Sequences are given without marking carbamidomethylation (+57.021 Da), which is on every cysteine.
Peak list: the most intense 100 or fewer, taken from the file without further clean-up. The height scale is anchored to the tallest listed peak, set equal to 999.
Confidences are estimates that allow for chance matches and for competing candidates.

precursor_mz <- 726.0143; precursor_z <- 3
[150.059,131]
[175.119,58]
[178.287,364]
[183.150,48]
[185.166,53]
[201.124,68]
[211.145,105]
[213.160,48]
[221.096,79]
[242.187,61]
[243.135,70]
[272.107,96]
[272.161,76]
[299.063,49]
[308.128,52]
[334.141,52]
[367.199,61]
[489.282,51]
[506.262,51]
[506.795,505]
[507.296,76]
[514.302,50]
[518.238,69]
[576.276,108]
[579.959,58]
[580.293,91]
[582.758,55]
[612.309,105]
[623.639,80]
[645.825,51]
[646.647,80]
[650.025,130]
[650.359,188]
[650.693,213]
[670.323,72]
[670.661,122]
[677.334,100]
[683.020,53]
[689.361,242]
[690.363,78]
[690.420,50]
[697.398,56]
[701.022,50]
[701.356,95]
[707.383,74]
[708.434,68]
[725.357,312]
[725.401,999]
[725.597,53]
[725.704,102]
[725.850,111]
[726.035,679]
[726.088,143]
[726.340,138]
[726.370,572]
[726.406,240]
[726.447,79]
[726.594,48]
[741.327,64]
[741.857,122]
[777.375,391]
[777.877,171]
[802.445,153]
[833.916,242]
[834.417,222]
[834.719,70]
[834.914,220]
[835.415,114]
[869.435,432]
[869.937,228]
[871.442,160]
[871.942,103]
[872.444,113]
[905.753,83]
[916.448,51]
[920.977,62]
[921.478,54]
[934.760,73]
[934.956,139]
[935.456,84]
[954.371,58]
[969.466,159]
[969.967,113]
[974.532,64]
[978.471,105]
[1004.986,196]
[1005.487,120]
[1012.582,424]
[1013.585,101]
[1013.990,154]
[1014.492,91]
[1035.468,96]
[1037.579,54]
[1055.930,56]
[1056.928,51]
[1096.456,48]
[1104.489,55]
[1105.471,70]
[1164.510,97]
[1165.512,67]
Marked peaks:
150.059 y1
221.096 y2
308.128 y3
677.334 b11++
741.857 b12++
777.375 b13++
777.877 b13++ iso1
833.916 b14++
834.417 b14++ iso1
834.914 b14++ iso2
835.415 b14++ iso3
869.435 b15++
869.937 b15++ iso1
934.956 b16++
935.456 b16++ iso1
969.466 b17-H2O++
969.967 b17-H2O++ iso1
978.471 b17++
1004.986 b18-H2O++
1005.487 b18-H2O++ iso1
1013.990 b18++
1014.492 b18++ iso1
Best candidate: HRLDVQFDNVEEAIAMSAM
Match probability: 0.99
Mods: none
Formula: C92H146N26O31S2
Intensity explained: 27%
Bond coverage: 8 of 18
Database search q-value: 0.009
Residues the ladder does not order: H1-E11

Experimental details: The sample originates from Escherichia coli. Experimental condition: fraction: peptide SEC fraction 8. Peptides were generated by digestion with trypsin. The instrument in this experiment was Orbitrap Fusion Lumos; ions were fragmented by HCD.